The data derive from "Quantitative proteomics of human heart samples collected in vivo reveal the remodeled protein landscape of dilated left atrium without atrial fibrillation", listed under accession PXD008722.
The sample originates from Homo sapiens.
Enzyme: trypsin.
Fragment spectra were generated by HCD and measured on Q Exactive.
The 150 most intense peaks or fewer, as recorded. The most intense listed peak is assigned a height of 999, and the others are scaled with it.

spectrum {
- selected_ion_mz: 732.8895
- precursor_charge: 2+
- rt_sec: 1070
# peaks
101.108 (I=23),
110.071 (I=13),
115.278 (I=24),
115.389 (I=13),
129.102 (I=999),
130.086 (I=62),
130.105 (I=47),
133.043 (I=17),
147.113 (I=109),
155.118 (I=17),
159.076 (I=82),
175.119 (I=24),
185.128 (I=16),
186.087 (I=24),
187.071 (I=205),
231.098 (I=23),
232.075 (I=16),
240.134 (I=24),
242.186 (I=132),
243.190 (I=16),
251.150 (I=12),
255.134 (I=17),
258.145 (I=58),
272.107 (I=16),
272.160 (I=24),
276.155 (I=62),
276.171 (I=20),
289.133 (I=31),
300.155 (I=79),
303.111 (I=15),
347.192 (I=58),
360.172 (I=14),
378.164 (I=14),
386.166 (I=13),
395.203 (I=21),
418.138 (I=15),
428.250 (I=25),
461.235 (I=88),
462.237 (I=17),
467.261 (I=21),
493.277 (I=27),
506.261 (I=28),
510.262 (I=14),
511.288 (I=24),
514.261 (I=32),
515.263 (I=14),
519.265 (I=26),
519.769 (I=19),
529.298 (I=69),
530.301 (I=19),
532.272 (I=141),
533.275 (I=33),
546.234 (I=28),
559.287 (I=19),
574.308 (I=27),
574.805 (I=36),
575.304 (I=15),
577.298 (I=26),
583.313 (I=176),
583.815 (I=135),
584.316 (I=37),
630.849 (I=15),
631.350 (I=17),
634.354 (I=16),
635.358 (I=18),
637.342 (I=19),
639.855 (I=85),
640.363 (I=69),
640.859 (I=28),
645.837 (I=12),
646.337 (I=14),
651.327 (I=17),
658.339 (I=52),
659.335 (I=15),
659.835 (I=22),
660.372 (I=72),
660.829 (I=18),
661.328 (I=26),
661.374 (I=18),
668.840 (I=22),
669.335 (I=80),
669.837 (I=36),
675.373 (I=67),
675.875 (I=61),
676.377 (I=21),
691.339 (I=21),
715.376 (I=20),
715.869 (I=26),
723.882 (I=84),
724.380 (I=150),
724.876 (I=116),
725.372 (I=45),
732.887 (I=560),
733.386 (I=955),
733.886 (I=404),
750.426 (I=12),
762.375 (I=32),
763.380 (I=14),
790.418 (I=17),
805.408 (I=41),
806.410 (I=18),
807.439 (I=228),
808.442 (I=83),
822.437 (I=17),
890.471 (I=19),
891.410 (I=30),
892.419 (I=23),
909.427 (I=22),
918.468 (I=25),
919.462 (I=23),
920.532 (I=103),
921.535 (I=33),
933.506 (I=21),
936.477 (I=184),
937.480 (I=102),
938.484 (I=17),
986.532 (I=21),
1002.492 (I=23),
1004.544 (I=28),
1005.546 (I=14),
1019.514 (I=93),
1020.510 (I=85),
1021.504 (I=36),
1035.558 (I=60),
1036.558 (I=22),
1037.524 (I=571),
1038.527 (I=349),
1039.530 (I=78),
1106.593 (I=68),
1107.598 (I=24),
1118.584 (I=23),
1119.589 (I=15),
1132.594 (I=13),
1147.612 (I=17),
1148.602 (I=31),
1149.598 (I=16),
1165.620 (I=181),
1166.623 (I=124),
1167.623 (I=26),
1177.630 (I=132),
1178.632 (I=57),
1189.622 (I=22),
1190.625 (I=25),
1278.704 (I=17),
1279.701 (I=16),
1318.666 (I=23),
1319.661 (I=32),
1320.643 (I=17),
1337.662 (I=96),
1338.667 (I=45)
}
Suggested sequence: DALKTEFKANAEK
Confidence in the match: secure
Calculated mass: 1463.7620 Da
Precursor error: +1.7 ppm
Protein: ATP synthase F(1) complex subunit epsilon, mitochondrial (ATP5F1E, P56381)
Precursor neutral mass: 1463.764 Da
Stretches of unproven order: none
Labelled peaks: 147.113 y1; 276.155 y2; 347.192 y3; 461.235 y4; 532.272 y5; 660.372 y6; 807.439 y7; 936.477 y8; 1037.524 y9; 519.265 y9++; 1165.620 y10; 583.313 y10++; 1278.704 y11; 639.855 y11++; 675.373 y12++; 187.071 b2; 300.155 b3; 428.250 b4; 529.298 b5; 658.339 b6; 805.408 b7; 933.506 b8; 1004.544 b9; 1118.584 b10; 1189.622 b11; 1318.666 b12; 659.835 b12++; 129.102 y1-H2O; 130.086 y1-NH3; 258.145 y2-H2O; 514.261 y5-H2O; 918.468 y8-H2O; 1019.514 y9-H2O; 510.262 y9-H2O++; 1147.612 y10-H2O; 1148.602 y10-NH3; 574.308 y10-H2O++; 574.805 y10-NH3++; 630.849 y11-H2O++; 511.288 b5-H2O; 986.532 b9-H2O; 651.327 b12-NH3++; 159.076 a2; 272.160 a3; 723.882 precursor-H2O++; 724.380 precursor-NH3++; 732.887 precursor++; 185.128 AL internal; 186.087 AN internal; 231.098 TE internal; 242.186 LK internal; 276.171 FK internal; 378.164 TEF internal; 386.166 ANAE internal; 506.261 KTEF internal; 101.108 imm K; 130.105 y1-H2O 13C; 243.190 LK internal 13C; 462.237 y4 13C; 515.263 y5-H2O 13C; 519.769 y9++ 13C; 530.301 b5 13C; 533.275 y5 13C; 575.304 y10-NH3++ 13C; 583.815 y10++ 13C; 584.316 y10++ 13C2; 631.350 y11-H2O++ 13C; 640.363 y11++ 13C; 640.859 y11++ 13C2; 661.374 y6 13C; 675.875 y12++ 13C; 676.377 y12++ 13C2; 724.876 precursor-NH3++ 13C; 725.372 precursor-NH3++ 13C2; 733.386 precursor++ 13C; 733.886 precursor++ 13C2; 806.410 b7 13C; 808.442 y7 13C; 937.480 y8 13C; 938.484 y8 13C2; 1005.546 b9 13C; 1020.510 y9-H2O 13C; 1021.504 y9-H2O 13C2; 1038.527 y9 13C; 1039.530 y9 13C2; 1119.589 b10 13C; 1149.598 y10-NH3 13C; 1166.623 y10 13C; 1167.623 y10 13C2; 1190.625 b11 13C; 1279.701 y11 13C; 1319.661 b12 13C